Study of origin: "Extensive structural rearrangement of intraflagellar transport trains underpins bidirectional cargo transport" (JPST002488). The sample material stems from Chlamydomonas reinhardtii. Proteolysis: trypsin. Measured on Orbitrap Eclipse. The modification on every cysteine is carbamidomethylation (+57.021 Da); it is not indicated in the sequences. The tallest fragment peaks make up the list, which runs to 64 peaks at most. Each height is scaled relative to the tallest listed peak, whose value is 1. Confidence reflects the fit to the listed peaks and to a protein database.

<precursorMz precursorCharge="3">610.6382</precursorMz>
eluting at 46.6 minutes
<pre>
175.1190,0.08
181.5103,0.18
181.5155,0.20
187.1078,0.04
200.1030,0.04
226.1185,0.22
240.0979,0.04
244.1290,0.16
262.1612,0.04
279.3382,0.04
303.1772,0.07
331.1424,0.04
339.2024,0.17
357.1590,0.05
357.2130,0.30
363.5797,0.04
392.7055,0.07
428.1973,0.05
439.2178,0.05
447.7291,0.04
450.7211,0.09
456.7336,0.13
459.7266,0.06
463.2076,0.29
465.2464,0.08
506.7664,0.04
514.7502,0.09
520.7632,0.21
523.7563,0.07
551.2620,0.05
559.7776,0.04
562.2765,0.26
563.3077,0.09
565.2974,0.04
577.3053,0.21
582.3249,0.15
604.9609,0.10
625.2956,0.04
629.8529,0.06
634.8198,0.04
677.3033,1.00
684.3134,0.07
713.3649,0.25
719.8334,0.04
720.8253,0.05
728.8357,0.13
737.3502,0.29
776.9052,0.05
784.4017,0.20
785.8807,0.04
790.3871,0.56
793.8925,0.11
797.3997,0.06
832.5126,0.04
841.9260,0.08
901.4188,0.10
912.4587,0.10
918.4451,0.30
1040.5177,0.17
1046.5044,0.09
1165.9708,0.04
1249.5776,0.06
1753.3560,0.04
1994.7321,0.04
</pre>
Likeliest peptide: DKLPQMAQQLDVCQR
Assignment confidence: 99%
PTMs: only the fixed ones | Formula: C75H128N24O25S2 | Mass error: +0.2 ppm | Bond coverage: 12 of 14
Fragment annotation: 175.1190 y1 | 303.1772 y2 | 463.2076 y3 | 562.2765 y4 | 677.3033 y5 | 790.3871 y6 | 918.4451 y7 | 459.7266 y7²⁺ | 1046.5044 y8 | 523.7563 y8²⁺ | 737.3502 y12²⁺ | 793.8925 y13²⁺ | 244.1290 b2 | 357.2130 b3 | 582.3249 b5 | 713.3649 b6 | 784.4017 b7 | 392.7055 b7²⁺ | 912.4587 b8 | 456.7336 b8²⁺ | 1040.5177 b9 | 520.7632 b9²⁺ | 577.3053 b10²⁺ | 634.8198 b11²⁺ | 901.4188 y7-NH3 | 450.7211 y7-H2O²⁺ | 514.7502 y8-H2O²⁺ | 728.8357 y12-NH3²⁺ | 226.1185 b2-H2O | 339.2024 b3-H2O | 565.2974 b5-NH3 | 447.7291 b8-H2O²⁺ | 604.9609 prec-NH3³⁺ | 200.1030 AQ internal | 331.1424 QMA internal | 357.1590 PQM internal | 428.1973 PQMA internal | 684.3134 PQMAQQ internal